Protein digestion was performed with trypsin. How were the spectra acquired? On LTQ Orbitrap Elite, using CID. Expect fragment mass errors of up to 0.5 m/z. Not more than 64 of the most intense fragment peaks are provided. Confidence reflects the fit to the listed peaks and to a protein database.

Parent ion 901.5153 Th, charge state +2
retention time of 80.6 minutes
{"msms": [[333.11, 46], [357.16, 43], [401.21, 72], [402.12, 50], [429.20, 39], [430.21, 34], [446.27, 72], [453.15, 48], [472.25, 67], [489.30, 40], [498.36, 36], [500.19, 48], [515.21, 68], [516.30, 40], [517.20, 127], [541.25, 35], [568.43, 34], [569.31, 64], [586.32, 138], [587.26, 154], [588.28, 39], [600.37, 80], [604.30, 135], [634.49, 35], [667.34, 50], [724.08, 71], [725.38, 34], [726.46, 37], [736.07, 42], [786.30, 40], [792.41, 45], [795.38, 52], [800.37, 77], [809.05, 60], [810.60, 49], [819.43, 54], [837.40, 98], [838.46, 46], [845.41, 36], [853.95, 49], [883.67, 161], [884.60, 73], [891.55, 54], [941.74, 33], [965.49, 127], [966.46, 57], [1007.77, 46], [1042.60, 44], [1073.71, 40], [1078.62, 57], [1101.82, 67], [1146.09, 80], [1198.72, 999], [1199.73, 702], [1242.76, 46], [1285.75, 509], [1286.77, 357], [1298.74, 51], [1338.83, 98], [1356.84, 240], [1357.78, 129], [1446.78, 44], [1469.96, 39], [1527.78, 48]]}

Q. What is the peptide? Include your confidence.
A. ANFLASPPLVVAYAIAGK (0.99)

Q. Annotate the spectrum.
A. y(8) (792.41); y(9) +V (891.55); y(12) +PPL (1198.72); y(13) +S (1285.75); y(14) +A (1356.84); y(15) +L (1469.96); y(16)(2+) +F (809.05); b(3) +ANF (333.11); b(4) +L (446.27); b(5) +A (517.20); b(6) +S (604.30); b(15) (1527.78); y(14)-H2O (1338.83); b(4)-NH3 (429.20); b(5)-NH3 (500.19); b(6)-H2O (586.32); b(6)-NH3 (587.26); a(5) (489.30); b(6)-NH3 M+1 (588.28); y(12) M+1 (1199.73); y(13) M+1 (1286.77); y(14) M+1 (1357.78)

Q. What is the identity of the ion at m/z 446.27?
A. m/z: 446.27 | Ion: b(4) | Description: the first 4 residues (ANFL), charge 1+

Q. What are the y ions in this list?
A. y8, y9, y12, y13, y14, y15 and y16.